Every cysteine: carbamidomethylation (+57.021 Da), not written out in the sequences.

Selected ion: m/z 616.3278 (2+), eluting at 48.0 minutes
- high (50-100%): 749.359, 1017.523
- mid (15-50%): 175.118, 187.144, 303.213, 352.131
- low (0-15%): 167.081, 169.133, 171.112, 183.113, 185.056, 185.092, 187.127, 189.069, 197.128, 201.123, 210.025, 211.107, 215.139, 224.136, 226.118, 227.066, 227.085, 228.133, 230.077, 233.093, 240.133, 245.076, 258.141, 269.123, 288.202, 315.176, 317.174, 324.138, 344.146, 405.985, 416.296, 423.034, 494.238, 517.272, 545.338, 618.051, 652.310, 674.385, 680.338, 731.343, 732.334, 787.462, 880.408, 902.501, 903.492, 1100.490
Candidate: TIDDLEEKLR, 99%
PTMs: none | Chemical formula: C52H90N14O20 | Theoretical neutral mass: 1230.6456 Da | Mass error: -3.7 ppm | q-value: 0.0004 | Precursor neutral mass: 1230.641 Da
Peak labels:
y1: 175.118
y2: 288.202
y3: 416.296
y4: 545.338
y5: 674.385
y6: 787.462
y7: 902.501
y8: 1017.523
b2: 215.139
b2-H2O: 197.128
a2: 187.144
int(IDD): 344.146

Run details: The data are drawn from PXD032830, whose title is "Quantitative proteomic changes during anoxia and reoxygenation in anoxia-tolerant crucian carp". Tissue lysis, acetone precipitation, reduction and alkylation, trypsin digestion, ZipTip C18 cleanup; nano-LC on a 50 cm PepMap C18 column with a Q Exactive, data-dependent top-10 HCD, label-free quantification. Sample details: organism: Carassius carassius. The protein sample was treated with trypsin for digestion. The experiment used Q Exactive as its mass spectrometer.